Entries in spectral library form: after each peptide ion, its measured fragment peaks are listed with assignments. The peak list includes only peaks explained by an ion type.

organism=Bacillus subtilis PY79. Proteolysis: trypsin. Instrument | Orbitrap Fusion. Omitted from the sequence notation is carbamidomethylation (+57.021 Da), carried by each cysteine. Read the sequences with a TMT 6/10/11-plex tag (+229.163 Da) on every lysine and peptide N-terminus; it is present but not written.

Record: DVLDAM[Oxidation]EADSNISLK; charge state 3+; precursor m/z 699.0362
230.17(60.7) (intact tag);
345.20(11.3) (b1);
376.28(66.7) (y1);
444.27(20.7) (b2);
489.36(30.2) (y2);
557.35(16.6) (b3);
558.38(9.3) (y3-H2O);
576.39(90.7) (y3);
672.38(100.0) (b4);
689.48(17.3) (y4);
743.42(97.8) (b5);
826.45(17.1) (b6-CH4SO);
890.45(31.0) (b6);
955.49(25.3) (b7-CH4SO);
1019.49(14.4) (b7);
1026.53(8.0) (b8-CH4SO);
1141.56(13.9) (b9-CH4SO)
Match probability: 0.99

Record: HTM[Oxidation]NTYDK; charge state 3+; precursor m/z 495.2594
136.08(16.8) (Imm-Y);
230.17(38.9) (intact tag);
339.23(16.5) (a1);
365.18(14.7) (b4++);
367.23(52.7) (b1);
376.28(78.5) (y1);
440.28(10.2) (a2);
450.27(33.0) (b2-H2O);
468.28(47.3) (b2);
473.29(2.7) (y2-H2O);
474.27(2.7) (y2-NH3);
491.30(100.0) (y2);
551.32(18.1) (b3-CH4SO);
597.30(18.1) (b3-H2O);
615.31(30.9) (b3);
654.37(64.7) (y3);
665.36(28.7) (b4-CH4SO);
701.36(11.7) (a4);
711.35(5.0) (b4-H2O);
729.36(8.1) (b4);
737.41(3.8) (y4-H2O);
755.42(12.9) (y4);
812.39(16.2) (b5-H2O);
830.41(4.9) (b5);
852.43(6.0) (y5-NH3);
869.46(8.0) (y5)
Match probability: 0.99

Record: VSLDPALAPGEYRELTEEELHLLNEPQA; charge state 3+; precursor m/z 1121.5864
110.07(43.8) (Imm-H);
136.08(1.6) (Imm-Y);
169.10(2.7) (internal-PA);
200.10(4.6) (y2-H2O);
201.09(4.6) (y2-NH3);
218.11(3.9) (y2);
223.16(3.7) (internal-LH-CO);
226.12(11.2) (internal-PQ);
230.17(20.5) (intact tag);
251.15(6.6) (internal-LH);
282.18(3.2) (internal-PAL);
284.12(2.4) (internal-DPA);
298.14(5.3) (y3-NH3);
301.24(9.6) (a1);
315.17(19.8) (y3);
329.24(13.2) (b1);
364.24(2.9) (internal-LHL);
416.27(9.1) (b2);
501.36(3.6) (a3);
529.36(7.0) (b3);
644.38(88.6) (b4);
741.44(5.2) (b5);
784.48(1.9) (a6);
812.47(25.3) (b6);
897.56(2.4) (a7);
925.56(13.0) (b7);
996.59(16.9) (b8);
1598.88(2.6) (b13);
1942.05(3.0) (b16);
2172.14(6.0) (a18);
2200.14(21.6) (b18);
2301.18(23.3) (a19);
2329.18(100.0) (b19);
2414.27(15.1) (a20);
2442.27(46.1) (b20);
2579.34(5.0) (b21)
Match probability: 0.99